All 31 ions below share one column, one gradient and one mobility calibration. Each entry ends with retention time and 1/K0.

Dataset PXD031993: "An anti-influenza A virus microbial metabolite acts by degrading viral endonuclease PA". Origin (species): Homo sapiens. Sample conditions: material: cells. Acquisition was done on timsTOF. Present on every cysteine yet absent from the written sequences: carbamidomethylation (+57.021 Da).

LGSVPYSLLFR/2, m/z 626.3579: 82.5 min, 1/K0 0.944
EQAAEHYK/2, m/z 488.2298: 6.6 min, 1/K0 0.798
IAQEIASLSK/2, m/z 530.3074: 29.1 min, 1/K0 0.852
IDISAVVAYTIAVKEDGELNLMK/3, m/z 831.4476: 86.8 min, 1/K0 0.969
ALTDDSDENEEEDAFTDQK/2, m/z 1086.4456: 32.6 min, 1/K0 1.182
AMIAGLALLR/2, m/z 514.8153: 70.4 min, 1/K0 0.894
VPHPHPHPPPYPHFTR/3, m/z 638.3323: 20.5 min, 1/K0 0.853
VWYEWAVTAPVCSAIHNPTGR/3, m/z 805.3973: 70.7 min, 1/K0 1.024
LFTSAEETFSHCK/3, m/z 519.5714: 32.9 min, 1/K0 0.842
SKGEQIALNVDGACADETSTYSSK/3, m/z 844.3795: 34.7 min, 1/K0 0.966
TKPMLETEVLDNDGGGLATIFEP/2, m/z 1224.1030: 83.1 min, 1/K0 1.311
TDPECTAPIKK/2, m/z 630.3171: 9.3 min, 1/K0 0.938
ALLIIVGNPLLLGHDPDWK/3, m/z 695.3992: 84.7 min, 1/K0 0.996
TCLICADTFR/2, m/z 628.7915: 44.9 min, 1/K0 0.942
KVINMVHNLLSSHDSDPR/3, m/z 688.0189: 36.7 min, 1/K0 0.947
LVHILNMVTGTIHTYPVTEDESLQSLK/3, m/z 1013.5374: 72.0 min, 1/K0 1.138
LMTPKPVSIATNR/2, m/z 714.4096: 32.0 min, 1/K0 1.002
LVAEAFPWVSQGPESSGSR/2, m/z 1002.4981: 67.2 min, 1/K0 1.179
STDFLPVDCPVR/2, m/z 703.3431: 52.3 min, 1/K0 0.977
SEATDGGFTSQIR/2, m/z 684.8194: 27.7 min, 1/K0 0.956
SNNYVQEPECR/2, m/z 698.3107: 15.9 min, 1/K0 0.962
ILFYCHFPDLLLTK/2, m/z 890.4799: 80.1 min, 1/K0 1.144
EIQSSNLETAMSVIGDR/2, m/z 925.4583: 63.1 min, 1/K0 1.139
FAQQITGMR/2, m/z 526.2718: 27.6 min, 1/K0 0.855
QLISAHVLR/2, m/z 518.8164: 28.6 min, 1/K0 0.913
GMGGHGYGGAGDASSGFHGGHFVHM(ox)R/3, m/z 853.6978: 16.5 min, 1/K0 1.019
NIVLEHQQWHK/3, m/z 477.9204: 20.5 min, 1/K0 0.767
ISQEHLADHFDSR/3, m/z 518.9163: 18.0 min, 1/K0 0.850
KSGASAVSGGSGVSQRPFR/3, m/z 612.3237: 12.5 min, 1/K0 0.940
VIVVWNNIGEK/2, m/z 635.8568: 53.7 min, 1/K0 0.955
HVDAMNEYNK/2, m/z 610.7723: 9.4 min, 1/K0 0.912